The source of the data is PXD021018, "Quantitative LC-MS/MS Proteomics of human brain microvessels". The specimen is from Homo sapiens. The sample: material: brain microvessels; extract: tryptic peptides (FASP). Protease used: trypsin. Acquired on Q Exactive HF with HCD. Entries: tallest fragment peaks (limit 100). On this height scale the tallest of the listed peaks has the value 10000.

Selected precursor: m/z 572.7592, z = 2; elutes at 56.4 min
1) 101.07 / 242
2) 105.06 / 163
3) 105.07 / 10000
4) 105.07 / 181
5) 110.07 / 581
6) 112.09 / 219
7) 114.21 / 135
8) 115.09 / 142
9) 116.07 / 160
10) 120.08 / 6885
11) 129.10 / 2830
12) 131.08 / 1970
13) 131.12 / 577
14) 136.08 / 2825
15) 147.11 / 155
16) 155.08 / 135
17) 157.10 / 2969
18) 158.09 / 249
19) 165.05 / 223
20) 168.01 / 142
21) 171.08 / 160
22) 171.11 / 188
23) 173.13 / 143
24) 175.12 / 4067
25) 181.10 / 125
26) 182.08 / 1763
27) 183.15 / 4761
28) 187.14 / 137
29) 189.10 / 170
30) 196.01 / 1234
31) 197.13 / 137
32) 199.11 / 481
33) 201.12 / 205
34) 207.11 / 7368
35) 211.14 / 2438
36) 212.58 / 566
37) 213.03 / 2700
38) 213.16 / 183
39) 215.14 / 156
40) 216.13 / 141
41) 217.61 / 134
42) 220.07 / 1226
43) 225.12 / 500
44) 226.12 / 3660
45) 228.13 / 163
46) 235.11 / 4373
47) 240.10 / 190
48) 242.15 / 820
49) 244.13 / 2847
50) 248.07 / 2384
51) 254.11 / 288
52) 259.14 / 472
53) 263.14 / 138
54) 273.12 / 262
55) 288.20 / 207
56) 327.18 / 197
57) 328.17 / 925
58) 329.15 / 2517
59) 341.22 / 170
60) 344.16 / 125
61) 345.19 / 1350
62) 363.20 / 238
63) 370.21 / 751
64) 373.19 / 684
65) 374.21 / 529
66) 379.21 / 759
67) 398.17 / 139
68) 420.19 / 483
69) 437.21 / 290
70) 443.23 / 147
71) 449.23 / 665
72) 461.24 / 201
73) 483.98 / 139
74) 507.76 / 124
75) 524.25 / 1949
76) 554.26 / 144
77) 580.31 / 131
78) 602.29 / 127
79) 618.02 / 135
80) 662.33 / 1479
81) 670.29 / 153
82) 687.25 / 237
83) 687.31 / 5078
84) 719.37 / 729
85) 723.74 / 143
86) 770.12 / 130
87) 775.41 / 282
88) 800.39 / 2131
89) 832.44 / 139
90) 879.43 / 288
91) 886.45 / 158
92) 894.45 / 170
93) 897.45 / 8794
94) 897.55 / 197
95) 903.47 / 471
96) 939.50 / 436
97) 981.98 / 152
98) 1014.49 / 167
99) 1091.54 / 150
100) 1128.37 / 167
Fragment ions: 175.12 (y1) | 437.21 (y3) | 524.25 (y4) | 687.31 (y5) | 344.16 (y5++) | 800.39 (y6) | 897.45 (y7) | 449.23 (y7++) | 248.07 (b2) | 158.09 (y1-NH3) | 273.12 (y2-NH3) | 420.19 (y3-NH3) | 254.11 (y4-NH3++) | 670.29 (y5-NH3) | 879.43 (y7-H2O) | 220.07 (a2) | 374.21 (int(PLY)) | 398.17 (int(YSF)) | 461.24 (int(PLYS)) | 112.09 (imm(R-NH3)) | 120.08 (imm(F)) | 136.08 (imm(Y))
Interpretation: SC(+57.02)PLYSFDR
Assignment confidence: 99%
Runners-up: -
Modifications: carbamidomethylation on C2; Chemical formula: C50H73N13O16S; Theoretical neutral mass: 1143.5019 Da; Share of listed intensity explained: 36%; Cleavages seen: 6 of 8; Species: Homo sapiens; Precursor neutral mass: 1143.504 Da; Termini: one end was not made by the enzyme